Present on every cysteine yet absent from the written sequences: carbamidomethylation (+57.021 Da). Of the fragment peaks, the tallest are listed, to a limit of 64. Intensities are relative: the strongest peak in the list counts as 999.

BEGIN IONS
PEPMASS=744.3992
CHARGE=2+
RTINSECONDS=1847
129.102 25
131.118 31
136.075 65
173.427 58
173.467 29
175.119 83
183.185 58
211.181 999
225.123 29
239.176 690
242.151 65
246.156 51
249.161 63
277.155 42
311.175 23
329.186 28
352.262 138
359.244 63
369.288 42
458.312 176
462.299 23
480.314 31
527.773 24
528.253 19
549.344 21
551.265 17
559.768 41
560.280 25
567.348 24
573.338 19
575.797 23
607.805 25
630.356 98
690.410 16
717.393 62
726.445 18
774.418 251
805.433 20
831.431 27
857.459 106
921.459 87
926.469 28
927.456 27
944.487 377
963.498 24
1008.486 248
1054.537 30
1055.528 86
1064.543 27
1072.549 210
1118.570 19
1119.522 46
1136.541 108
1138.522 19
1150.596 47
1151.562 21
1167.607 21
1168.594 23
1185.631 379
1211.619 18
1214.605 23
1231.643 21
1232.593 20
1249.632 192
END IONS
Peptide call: [Delta:H(2)C(2)]-VILQSM[Oxidation]GSGDVLAR
Probability: 85%
Next best: -
Modifications: an acetaldehyde adduct on the N-terminus and oxidation on M6
Calculated mass: 1486.7814 Da
Error: +1.7 ppm
Protein: ABC transporter, solute-binding protein (HMPREF0397_0709, D5RBX4)
Fragment annotation:
m/z 175.119: y1
m/z 211.181: a2
m/z 239.176: b2
m/z 242.151: internal LQ
m/z 246.156: y2
m/z 311.175: internal LQS-H2O
m/z 329.186: internal LQS
m/z 352.262: b3
m/z 359.244: y3
m/z 458.312: y4
m/z 462.299: b4-H2O
m/z 480.314: b4
m/z 549.344: b5-H2O
m/z 559.768: y11-H2O^2
m/z 567.348: b5
m/z 573.338: y5
m/z 630.356: y6
m/z 717.393: y7
m/z 774.418: y8
m/z 921.459: y9
m/z 944.487: y10-CH4SO
m/z 1008.486: y10
m/z 1072.549: y11-CH4SO
m/z 1119.522: y11-NH3
m/z 1136.541: y11
m/z 1185.631: y12-CH4SO
m/z 1232.593: y12-NH3
m/z 1249.632: y12

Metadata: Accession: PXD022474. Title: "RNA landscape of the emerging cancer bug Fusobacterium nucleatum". The sample analysed here came from Fusobacterium nucleatum subsp. nucleatum ATCC 23726. Sample details: strain: ATCC 23726. enzyme=trypsin. Spectra from Orbitrap Fusion, fragmentation method HCD.